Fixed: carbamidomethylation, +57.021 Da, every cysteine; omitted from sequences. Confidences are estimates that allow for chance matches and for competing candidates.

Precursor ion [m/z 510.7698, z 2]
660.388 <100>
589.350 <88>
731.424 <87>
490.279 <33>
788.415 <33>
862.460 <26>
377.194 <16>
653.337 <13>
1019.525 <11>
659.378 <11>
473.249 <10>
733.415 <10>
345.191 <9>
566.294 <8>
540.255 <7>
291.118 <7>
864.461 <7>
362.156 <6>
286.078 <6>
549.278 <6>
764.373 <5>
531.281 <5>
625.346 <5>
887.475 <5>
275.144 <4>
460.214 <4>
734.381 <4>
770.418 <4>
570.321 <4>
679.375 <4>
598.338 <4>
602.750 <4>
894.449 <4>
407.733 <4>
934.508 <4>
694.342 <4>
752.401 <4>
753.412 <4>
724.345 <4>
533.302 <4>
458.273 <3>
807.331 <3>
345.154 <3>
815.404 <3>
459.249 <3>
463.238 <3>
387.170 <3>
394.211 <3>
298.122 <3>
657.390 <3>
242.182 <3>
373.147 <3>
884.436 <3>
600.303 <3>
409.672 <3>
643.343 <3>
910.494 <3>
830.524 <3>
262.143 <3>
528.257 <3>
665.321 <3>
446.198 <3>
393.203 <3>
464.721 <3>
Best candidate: SAMAAVLAMR
Est. probability: 99%
Next best: nothing close
Mods: none | Chemical formula: C42H77N13O12S2 | Monoisotopic mass: 1019.5256 Da | Mass error: -0.5 ppm | Share of listed intensity explained: 55% | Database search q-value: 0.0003 | Stretches of unproven order: S1-A2, A8-R10
Annotated peaks: y3 = 377.194, y4-NH3 = 473.249, y4 = 490.279, y5 = 589.350, y6 = 660.388, y7 = 731.424, y8 = 862.460

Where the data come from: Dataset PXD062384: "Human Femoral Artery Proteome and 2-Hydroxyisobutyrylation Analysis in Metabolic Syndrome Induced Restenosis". The sample originates from Homo sapiens. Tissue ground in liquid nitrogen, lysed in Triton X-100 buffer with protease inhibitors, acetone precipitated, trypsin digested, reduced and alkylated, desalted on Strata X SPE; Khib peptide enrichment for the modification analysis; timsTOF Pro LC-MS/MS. The enzyme used for digestion was trypsin. MS/MS acquired on timsTOF Pro. Fragment m/z values are singly charged equivalents where a charge could be assigned, and as recorded otherwise.